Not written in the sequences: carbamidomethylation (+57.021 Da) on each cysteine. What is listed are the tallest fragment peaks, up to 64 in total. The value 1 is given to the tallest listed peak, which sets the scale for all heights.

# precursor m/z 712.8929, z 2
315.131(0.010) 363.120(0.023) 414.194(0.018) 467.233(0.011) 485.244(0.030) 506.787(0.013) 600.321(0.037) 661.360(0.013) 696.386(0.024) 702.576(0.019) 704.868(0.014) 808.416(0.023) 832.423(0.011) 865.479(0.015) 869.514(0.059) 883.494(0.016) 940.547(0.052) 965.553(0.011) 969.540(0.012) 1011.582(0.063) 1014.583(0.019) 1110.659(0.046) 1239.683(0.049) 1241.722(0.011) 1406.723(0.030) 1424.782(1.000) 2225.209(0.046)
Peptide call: NAEVAALRPQLDK
Reliability: 90%
Formula: C61H105N19O20 | Calculated monoisotopic mass: 1423.7783 Da | Bonds covered: 6 of 12 | Protein match: Uncharacterized protein (PDIGIT_LOCUS6694, A0A9W4UCF4) | Protein positions: 643-655 | Organism: Periconia digitata | Order not fixed by the main ion series: N1-A2, L7-R8, P9-K13
Fragment annotation: b(3) at 315.131; b(4) at 414.194; b(5)-H2O at 467.233; b(5) at 485.244; y(5) at 600.321; b(8)-NH3 at 808.416; y(7) at 869.514; y(8) at 940.547; y(9) at 1011.582; y(10) at 1110.659; y(11) at 1239.683; prec at 1424.782

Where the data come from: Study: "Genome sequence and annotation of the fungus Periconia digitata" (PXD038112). organism=Periconia digitata. Experimental condition: strain: Y3 (CNCM I-4278); material: mycelium. Proteins were cut into peptides with trypsin. MS instrument: timsTOF Pro.